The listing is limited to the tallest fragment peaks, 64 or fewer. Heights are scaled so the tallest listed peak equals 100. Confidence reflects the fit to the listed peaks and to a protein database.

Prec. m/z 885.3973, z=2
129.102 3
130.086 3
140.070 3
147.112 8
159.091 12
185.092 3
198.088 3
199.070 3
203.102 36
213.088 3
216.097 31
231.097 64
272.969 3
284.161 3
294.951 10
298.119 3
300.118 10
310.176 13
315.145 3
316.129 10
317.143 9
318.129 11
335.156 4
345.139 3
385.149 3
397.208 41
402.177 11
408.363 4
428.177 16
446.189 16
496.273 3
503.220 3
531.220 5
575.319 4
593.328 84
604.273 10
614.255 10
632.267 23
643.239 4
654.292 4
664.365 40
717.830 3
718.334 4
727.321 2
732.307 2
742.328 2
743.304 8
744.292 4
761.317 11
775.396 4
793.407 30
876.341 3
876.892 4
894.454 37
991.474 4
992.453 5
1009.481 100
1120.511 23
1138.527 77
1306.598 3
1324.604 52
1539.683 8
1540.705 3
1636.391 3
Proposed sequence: TESQWEN[Deamidated]TEAPVSYK (almost certain, 99%)
PTMs: deamidation on N7; Chemical formula: C77H112N18O30; Theoretical neutral mass: 1768.7792 Da; Precursor mass error: +0.5 ppm; Matched intensity: 91%; Backbone bonds with an ion: 13 of 14; Species: Homo sapiens
Peak identities: y1 +K (147.112), y2 +Y (310.176), y3 +S (397.208), y4 +V (496.273), y5 +P (593.328), y6 +A (664.365), y7 +E (793.407), y8 +T (894.454), y9 +N[Deamidated] (1009.481), y10 +E (1138.527), y11 +W (1324.604), y13 +SQ (1539.683), b2 +TE (231.097), b3 +S (318.129), b4 +Q (446.189), b5 +W (632.267), b7 +EN[Deamidated] (876.341), y1-H2O (129.102), y1-NH3 (130.086), y5-H2O (575.319), y7-H2O (775.396), y9-H2O (991.474), y9-NH3 (992.453), y10-H2O (1120.511), y11-H2O (1306.598), y11-NH3++ (654.292), y12-H2O++ (717.830), b2-H2O (213.088), b3-H2O (300.118), b4-H2O (428.177), b5-H2O (614.255), b6-H2O (743.304), a2 (203.102), a5 (604.273), int SQ-H2O (198.088), int SQ (216.097), int PVS (284.161), int WE-H2O (298.119), int QW (315.145), int WE (316.129), int ESQ (345.139), int SQW (402.177), int ESQW (531.220), Imm-W (159.091), y12-H2O++ M+1 (718.334)

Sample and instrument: Organism(s): Homo sapiens. Protease for the digest: trypsin. Note that fragmentation was by HCD.